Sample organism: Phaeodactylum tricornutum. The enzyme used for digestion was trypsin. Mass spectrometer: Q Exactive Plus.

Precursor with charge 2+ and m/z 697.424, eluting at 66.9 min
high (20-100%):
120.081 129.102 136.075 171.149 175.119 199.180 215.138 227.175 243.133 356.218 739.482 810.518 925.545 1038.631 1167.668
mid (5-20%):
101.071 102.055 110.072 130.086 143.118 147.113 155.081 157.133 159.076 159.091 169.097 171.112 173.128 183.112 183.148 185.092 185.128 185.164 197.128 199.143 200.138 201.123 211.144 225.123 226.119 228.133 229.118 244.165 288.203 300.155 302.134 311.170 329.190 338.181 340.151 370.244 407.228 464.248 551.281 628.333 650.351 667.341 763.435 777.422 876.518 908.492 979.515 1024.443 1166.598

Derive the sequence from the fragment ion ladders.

The neutral mass is 1392.833 Da for the 2+ precursor at m/z 697.424.

y ions read from the C-terminal end; the starting point is water plus a proton (19.018):
y1 175.119: +156.101 = R
y2 288.203: +113.084 = L/I
y(n) 739.482: +451.279 = a gap that this step does not resolve
y(n) 810.518: +71.036 = A
y(n) 925.545: +115.027 = D
y(n) 1038.631: +113.086 = L/I
y(n) 1167.668: +129.037 = E
Subtract the last y ion from the whole peptide (MH+): 226.17 = possibly L/I + L/I

From a start of one proton (1.007), the b ions read from the N-terminal end:
b2 227.175: +226.168 = possibly L/I + L/I
b3 356.218: +129.043 = E

Together the steps give [226.168 Da]ELDA[451.279 Da]LR, with each open stretch written as its mass. Any L could be I.

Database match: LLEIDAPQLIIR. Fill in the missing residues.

226.168 = LL (calculated 226.168)
451.279 = PQLI (calculated 451.279)
The peptide's calculated mass is 1392.834 Da.

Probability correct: 99%
Explained peaks: 199.180 = a2, 227.175 = b2, 739.482 = y6, 925.545 = y8, 810.518 = y7, 1167.668 = y10, 175.119 = y1, 356.218 = b3, 1038.631 = y9, 215.138 = int. LE-CO, 243.133 = int. LE, 102.055 = immonium E, 288.203 = y2, 201.123 = int. ID-CO, 101.071 = immonium Q, 300.155 = int. IDA, 225.123 = int. LE-H2O, 226.119 = int. PQ, 370.244 = y6++, 169.097 = int. AP, 229.118 = int. ID